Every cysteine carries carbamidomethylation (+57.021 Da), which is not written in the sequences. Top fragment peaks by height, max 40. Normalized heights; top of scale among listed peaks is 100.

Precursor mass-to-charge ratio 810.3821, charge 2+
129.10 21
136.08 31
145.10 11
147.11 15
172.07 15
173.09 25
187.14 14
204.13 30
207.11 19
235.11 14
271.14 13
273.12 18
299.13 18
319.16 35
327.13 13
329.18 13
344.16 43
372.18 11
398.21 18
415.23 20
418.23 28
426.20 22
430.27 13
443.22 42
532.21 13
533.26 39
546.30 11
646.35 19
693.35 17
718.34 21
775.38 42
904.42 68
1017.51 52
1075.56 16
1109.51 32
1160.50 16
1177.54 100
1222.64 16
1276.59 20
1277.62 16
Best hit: ATGNVCIEEIDVDGK
Conf.: very strong, 99%
Also possible: none in contention
Mods: only the fixed ones | Share of listed intensity explained: 68% | Cleavages seen: 12 of 14 | Protein match: Lamin-B1 (LMNB1, P20700) | Location: 438-452 | Organism: Homo sapiens | Residues the ladder does not order: A1-T2, G3-N4
Fragment matches: 1177.54 (y10), 904.42 (y8), 1017.51 (y9), 344.16 (b4), 443.22 (b5), 775.38 (y7), 533.26 (y5), 319.16 (y3), 204.13 (y2), 418.23 (y4), 173.09 (b2), 426.20 (b5-NH3), 129.10 (y1-H2O), 415.23 (a5), 646.35 (y6), 1160.50 (y10-NH3), 172.07 (int GN), 147.11 (y1), 532.21 (int CIEE), 327.13 (b4-NH3), 271.14 (int GNV), 145.10 (a2)

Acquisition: The sample was obtained from Homo sapiens. The sample: material: peripheral blood mononuclear cell nuclear extract; treatment: none (nuclear proteome); extract: nuclear extract, FASP digest; method: label-free, SAX fractionation; fraction: SAX pH 4. Precursor fragmentation: HCD.